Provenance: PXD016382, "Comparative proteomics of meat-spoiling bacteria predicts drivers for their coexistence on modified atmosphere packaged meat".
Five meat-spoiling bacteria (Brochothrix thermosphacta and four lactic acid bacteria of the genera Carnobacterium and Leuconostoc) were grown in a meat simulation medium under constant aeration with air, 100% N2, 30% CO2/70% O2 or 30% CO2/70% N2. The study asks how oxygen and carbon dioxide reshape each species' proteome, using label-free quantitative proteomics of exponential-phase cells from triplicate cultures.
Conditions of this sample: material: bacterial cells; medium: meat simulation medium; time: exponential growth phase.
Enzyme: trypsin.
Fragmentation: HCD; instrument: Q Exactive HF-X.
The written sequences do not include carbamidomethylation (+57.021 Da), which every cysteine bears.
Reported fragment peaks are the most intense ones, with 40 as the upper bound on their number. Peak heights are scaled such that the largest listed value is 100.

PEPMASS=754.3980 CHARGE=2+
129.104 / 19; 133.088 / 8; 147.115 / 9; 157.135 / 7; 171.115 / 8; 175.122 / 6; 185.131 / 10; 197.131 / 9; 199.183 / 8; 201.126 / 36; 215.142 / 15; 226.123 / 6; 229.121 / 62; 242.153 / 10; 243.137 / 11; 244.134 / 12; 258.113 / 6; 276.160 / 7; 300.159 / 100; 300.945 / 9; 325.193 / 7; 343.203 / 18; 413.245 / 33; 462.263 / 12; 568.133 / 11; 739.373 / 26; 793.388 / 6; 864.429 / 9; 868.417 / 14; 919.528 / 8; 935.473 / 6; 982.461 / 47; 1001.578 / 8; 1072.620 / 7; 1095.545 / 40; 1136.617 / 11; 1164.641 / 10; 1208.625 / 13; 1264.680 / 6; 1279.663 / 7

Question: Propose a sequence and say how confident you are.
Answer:
* DLALLNEGGYSVEK (prob. 0.99)

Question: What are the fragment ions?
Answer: 147.115 = y1+; 276.160 = y2+; 462.263 = y4+; 739.373 = y7+; 868.417 = y8+; 982.461 = y9+; 1095.545 = y10+; 1208.625 = y11+; 1279.663 = y12+; 229.121 = b2+; 300.159 = b3+; 413.245 = b4+; 129.104 = y1-H2O+; 201.126 = a2+; 157.135 = int(LA-CO); 185.131 = int(LA)